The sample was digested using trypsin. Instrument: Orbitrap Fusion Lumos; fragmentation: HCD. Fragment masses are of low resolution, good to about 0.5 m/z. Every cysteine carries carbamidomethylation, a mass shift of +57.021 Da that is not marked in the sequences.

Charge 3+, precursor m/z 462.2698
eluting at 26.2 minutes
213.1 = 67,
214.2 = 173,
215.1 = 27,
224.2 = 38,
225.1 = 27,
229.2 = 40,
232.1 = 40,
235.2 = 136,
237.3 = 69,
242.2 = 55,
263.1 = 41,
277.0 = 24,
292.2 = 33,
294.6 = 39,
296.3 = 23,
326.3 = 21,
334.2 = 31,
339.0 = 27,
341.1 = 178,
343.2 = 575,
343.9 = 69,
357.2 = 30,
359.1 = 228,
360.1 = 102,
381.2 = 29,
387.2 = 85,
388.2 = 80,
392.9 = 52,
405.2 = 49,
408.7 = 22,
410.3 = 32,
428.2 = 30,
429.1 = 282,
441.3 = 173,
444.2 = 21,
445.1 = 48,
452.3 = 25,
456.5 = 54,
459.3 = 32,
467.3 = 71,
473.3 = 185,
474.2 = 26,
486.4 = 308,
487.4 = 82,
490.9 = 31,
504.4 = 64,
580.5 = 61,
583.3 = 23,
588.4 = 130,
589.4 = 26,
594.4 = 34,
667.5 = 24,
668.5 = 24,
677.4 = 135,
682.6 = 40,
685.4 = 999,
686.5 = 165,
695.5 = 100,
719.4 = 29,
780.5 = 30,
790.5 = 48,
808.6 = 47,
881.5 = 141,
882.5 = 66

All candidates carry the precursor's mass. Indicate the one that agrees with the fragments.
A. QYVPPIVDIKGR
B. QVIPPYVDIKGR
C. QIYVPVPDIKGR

Answer: C

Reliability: 99%
Labelled peaks: {"685.4": "y6", "343.2": "y6++", "486.4": "b4-H2O", "473.3": "y4", "214.2": "a2 or y2-H2O", "441.3": "y8++", "686.5": "y6 M+1", "881.5": "y8", "588.4": "y5", "387.2": "b3-H2O", "487.4": "b4-H2O M+1", "882.5": "y8 M+1", "242.2": "b2", "405.2": "b3", "232.1": "y2", "224.2": "b2-H2O", "490.9": "y9++", "474.2": "y4 M+1", "589.4": "y5 M+1", "583.3": "b5-H2O"}